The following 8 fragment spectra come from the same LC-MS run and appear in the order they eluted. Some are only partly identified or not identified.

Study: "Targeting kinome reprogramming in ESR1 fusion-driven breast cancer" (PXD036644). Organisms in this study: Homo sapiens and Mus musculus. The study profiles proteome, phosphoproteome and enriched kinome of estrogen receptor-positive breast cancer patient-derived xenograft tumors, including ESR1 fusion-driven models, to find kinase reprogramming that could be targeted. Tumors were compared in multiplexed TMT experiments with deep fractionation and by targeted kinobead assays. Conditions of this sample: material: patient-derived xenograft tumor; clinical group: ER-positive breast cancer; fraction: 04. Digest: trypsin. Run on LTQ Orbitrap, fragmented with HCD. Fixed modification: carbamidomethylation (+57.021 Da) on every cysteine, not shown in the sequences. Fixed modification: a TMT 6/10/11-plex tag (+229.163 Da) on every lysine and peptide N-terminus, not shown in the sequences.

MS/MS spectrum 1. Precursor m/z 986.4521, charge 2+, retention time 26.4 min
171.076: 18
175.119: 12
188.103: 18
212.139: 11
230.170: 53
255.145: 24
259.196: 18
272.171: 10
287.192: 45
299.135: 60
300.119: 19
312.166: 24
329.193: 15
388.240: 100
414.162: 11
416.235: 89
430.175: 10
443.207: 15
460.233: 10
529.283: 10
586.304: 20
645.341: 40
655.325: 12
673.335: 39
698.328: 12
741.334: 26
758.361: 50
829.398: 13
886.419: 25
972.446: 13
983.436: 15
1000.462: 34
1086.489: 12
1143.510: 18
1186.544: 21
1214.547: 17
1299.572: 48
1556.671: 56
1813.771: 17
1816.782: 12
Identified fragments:
ion	m/z
y1	175.119
y2	272.171
y3	329.193
y4	460.233
y7	758.361
y8	829.398
y9	886.419
y10	1000.462
y13	1299.572
y16	1556.671
b1	287.192
b2	416.235
b3	529.283
b4	586.304
b5	673.335
b8	972.446
b9	1086.489
b10	1143.510
b11	1214.547
y2-17	255.145
y3-17	312.166
y4-17	443.207
y7-17	741.334
y10-17	983.436
b5-18	655.325
a1	259.196
a2	388.240
a5	645.341
int(P[Oxidation]G)	171.076
int(P[Oxidation]GQ)	299.135
int(EP[Oxidation]G)	300.119
int(P[Oxidation]GEN)	414.162
int(P[Oxidation]GQM)	430.175
whole tag	230.170
Best candidate: GEP[Oxidation]GSP[Oxidation]GENGAP[Oxidation]GQMGPR [favoured, 75%] or something unlisted [outside chance, 25%]

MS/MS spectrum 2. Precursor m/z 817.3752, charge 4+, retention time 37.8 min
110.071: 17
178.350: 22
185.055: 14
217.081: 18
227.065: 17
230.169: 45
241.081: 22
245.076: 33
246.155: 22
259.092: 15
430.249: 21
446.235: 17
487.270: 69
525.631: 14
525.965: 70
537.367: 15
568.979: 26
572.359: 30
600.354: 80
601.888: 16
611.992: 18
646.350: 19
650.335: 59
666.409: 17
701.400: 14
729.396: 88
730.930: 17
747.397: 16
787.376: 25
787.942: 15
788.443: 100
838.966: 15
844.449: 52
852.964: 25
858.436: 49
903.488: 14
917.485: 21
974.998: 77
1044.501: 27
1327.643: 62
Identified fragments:
ion	m/z
y4	446.235
y6	646.350
y7	747.397
y8	844.449
y12	1327.643
b2	430.249
b3	487.270
b4	600.354
b5	729.396
b6	858.436
b8	1044.501
a4	572.359
a5	701.400
H immonium	110.071
whole tag	230.169
Best candidate: AEGLEEADTGASGCHSHPEEQPTSISPSR picked at isotope +1 [probable, 90%]
Intensity explained: 46%; Bond coverage: 11 of 28

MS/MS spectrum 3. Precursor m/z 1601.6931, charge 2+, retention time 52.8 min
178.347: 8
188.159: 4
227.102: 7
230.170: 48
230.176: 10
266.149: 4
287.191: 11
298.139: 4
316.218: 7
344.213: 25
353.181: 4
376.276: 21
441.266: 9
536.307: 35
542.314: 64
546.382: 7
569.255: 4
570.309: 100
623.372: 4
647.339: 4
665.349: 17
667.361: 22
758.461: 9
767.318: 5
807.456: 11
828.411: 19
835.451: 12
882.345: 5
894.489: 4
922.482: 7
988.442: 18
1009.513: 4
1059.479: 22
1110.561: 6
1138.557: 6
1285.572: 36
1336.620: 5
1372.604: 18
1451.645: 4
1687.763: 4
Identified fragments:
ion	m/z
y1	376.276
y2	536.307
y3	665.349
y4	828.411
y5	988.442
y6	1059.479
y9	1372.604
y12	1687.763
b1	287.191
b2	344.213
b3	441.266
b4	570.309
b5	667.361
b7	835.451
b8	922.482
b9	1009.513
b10	1138.557
y3-18	647.339
b12-64	1336.620
b13-64	1451.645
a2	316.218
a4	542.314
a7	807.456
a8	894.489
a10	1110.561
int(PE)	227.102
int(PPA)	266.149
int(PEA)	298.139
int(PPAS)	353.181
int(PPASSE)	569.255
whole tag	230.170
Best candidate: GGPEPPASSEM[Oxidation]DDN[Deamidated]SLSPEACYECK [probable, 85%] or something unlisted [outside chance, 15%]
Intensity explained: 86%; Bond coverage: 17 of 24

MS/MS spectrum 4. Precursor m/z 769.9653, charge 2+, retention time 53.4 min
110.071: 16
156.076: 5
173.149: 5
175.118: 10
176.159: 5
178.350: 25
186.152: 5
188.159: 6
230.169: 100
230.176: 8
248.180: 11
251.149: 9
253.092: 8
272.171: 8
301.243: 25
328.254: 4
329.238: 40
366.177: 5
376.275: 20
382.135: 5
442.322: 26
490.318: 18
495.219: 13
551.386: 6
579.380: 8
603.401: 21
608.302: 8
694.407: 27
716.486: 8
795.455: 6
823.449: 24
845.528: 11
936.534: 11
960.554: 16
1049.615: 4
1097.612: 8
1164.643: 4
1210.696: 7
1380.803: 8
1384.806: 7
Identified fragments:
ion	m/z
y1	376.275
y2	490.318
y3	603.401
y4	716.486
y5	845.528
y6	960.554
y7	1097.612
y8	1210.696
b1	329.238
b2	442.322
b3	579.380
b4	694.407
b5	823.449
b6	936.534
b7	1049.615
a1	301.243
a3	551.386
a5	795.455
int(LH)	251.149
int(HD)	253.092
int(LHD)	366.177
int(HDE)	382.135
int(LHDE)	495.219
H immonium	110.071
whole tag	230.169
Best candidate: VLHDEILNK [secure, 99%]
Intensity explained: 79%; Bond coverage: 8 of 8

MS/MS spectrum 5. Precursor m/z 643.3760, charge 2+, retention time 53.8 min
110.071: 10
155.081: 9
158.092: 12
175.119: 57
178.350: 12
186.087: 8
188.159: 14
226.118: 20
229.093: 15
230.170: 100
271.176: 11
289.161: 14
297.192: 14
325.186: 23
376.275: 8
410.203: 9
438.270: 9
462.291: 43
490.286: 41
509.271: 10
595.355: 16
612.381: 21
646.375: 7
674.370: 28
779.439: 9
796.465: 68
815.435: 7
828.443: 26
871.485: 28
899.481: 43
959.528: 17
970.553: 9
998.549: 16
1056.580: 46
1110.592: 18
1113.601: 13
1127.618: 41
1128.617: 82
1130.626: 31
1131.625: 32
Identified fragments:
ion	m/z
y1	175.119
y6	612.381
y8	796.465
y9	959.528
b2	490.286
b4	674.370
b6	828.443
b7	899.481
b8	998.549
y1-17	158.092
y2-17	271.176
y6-17	595.355
y8-17	779.439
a2	462.291
a4	646.375
a7	871.485
a8	970.553
int(PG)	155.081
int(PGA)	226.118
int(PGAV)	325.186
int(PSPGA)	410.203
int(PGAVL)	438.270
int(PSPGAV)	509.271
whole tag	230.170
Best candidate: PYPSPGAVLR [secure, 99%]
Intensity explained: 63%; Bond coverage: 7 of 9

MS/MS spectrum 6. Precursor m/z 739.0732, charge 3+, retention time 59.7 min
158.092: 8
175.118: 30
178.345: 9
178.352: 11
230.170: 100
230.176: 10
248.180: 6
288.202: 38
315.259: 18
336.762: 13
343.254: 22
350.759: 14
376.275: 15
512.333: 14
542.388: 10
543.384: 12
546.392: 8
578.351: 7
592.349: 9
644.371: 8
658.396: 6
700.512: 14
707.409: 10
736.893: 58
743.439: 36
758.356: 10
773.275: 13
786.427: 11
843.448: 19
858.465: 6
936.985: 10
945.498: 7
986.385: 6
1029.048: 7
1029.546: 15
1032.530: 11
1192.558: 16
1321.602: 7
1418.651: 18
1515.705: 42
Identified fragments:
ion	m/z
y1	175.118
y2	288.202
y5	644.371
y6	743.439
y7	858.465
y8	945.498
y9	1032.530
y10	1192.558
y11	1321.602
y12	1418.651
y13	1515.705
y13(2+)	758.356
y14(2+)	936.985
b1	343.254
b2	700.512
b2(2+)	350.759
b5(2+)	512.333
b6(2+)	592.349
b9(2+)	736.893
b10(2+)	786.427
b11(2+)	843.448
y1-17	158.092
a1	315.259
whole tag	230.170
Best candidate: IKPPECSSDVNLELR [secure, 99%]
Intensity explained: 77%; Bond coverage: 13 of 14; Specificity: one end was not made by the enzyme

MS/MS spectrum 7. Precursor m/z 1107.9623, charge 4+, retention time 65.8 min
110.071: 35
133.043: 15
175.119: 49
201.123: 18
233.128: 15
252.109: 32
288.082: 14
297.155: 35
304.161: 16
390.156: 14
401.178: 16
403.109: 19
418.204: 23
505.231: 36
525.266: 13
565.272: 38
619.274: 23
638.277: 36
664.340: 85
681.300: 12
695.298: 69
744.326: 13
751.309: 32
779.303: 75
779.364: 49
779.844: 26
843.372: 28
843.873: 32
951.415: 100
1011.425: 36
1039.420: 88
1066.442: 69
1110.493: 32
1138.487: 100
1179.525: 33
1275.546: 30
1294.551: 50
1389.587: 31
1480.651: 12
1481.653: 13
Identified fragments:
ion	m/z
y1	175.119
y2	304.161
y3	418.204
y4	565.272
y5	664.340
y6	779.364
y8	951.415
y9	1066.442
y10	1179.525
y11	1294.551
y13	1480.651
b2	505.231
b3	619.274
b4	779.303
b6	1039.420
b7	1138.487
b8	1275.546
b8(2+)	638.277
b9	1389.587
b9(2+)	695.298
b12(2+)	843.372
y3-17	401.178
a4	751.309
a6	1011.425
a7	1110.493
int(HN)	252.109
int(DGD)	288.082
int(PAQ)	297.155
int(DGDD)	403.109
int(PAQID)	525.266
H immonium	110.071
C(cam) immonium	133.043
b12(2+) M+1	843.873
y13 M+1	1481.653
Best candidate: CDNCPYVHNPAQIDTDNNGEGDACSVDIDGDDVFNER picked at isotope +2 [uncertain, 55%] or CDNCPYVHNPAQIDTDNN[Deamidated]GEGDACSVDIDGDDVFNER picked at isotope +1 [outside chance, 35%] or CDNCPYVHNPAQIDTDN[Deamidated]NGEGDACSVDIDGDDVFNER picked at isotope +1 [outside chance, 5%]

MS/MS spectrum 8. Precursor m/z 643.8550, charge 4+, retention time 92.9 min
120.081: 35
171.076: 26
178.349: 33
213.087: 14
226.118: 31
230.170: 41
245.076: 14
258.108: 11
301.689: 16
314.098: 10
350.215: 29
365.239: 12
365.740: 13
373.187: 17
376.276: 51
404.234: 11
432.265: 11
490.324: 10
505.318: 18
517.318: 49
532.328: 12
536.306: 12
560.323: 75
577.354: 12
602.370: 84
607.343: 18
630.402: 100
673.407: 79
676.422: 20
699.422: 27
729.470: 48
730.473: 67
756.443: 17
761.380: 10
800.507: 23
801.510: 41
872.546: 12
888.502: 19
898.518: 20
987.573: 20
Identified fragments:
ion	m/z
y1	376.276
y2	505.318
y3	602.370
y3(2+)	301.689
y4	699.422
y4(2+)	350.215
y5	756.443
b2	432.265
b3	560.323
b4	673.407
b6	898.518
a3	532.328
int(PQ)	226.118
int(PQF)	373.187
F immonium	120.081
whole tag	230.170
Best candidate: TTQIPQFILDDSLNGPPEK picked at isotope +1 [favoured, 75%] or TTQIPQFILDDSLN[Deamidated]GPPEK [outside chance, 25%]